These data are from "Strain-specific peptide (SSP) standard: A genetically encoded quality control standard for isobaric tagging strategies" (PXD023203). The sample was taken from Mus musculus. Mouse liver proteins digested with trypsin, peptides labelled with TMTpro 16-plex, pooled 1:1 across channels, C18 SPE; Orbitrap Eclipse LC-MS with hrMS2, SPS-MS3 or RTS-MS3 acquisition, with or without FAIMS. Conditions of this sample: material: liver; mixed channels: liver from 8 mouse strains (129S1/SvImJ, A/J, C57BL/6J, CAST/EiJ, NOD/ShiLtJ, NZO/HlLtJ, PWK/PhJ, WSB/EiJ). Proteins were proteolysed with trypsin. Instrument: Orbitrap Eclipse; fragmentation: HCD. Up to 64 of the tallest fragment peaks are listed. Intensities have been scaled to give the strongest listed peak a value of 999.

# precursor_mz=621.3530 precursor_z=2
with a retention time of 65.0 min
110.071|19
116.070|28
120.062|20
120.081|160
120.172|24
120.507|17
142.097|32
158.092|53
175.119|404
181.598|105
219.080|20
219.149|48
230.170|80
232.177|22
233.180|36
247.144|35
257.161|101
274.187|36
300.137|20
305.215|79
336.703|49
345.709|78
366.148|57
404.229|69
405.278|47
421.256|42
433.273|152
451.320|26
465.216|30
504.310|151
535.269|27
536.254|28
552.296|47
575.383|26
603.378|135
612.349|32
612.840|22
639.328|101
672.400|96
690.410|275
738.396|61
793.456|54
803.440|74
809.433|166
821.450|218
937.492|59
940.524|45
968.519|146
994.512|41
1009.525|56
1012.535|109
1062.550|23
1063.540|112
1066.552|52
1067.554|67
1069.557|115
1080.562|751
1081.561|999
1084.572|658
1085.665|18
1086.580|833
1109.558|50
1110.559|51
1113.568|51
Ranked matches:
* (tmtpro)-QAVSMFVR	99%
PTMs: a TMTpro tag on the N-terminus
Calculated mass: 1240.6923 Da
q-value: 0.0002
Organism: Mus musculus
Neutral mass: 1240.691 Da
Residues whose order the peaks leave open: none
Peaks accounted for:
120.081  immonium F
158.092  y(1)-NH3
175.119  y(1)
257.161  y(2)-NH3
274.187  y(2)
305.215  intact tag
366.148  internal-SMF
404.229  y(3)-NH3
405.278  a(1)
421.256  y(3)
433.273  b(1)
465.216  internal-VSMF
504.310  b(2)
535.269  y(4)-NH3
552.296  y(4)
575.383  a(3)
603.378  b(3)
612.349  p-H2O++
612.840  p-NH3++
639.328  y(5)
672.400  b(4)-H2O
690.410  b(4)
738.396  y(6)
793.456  a(5)
803.440  b(5)-H2O
809.433  y(7)
821.450  b(5)
940.524  a(6)
968.519  b(6)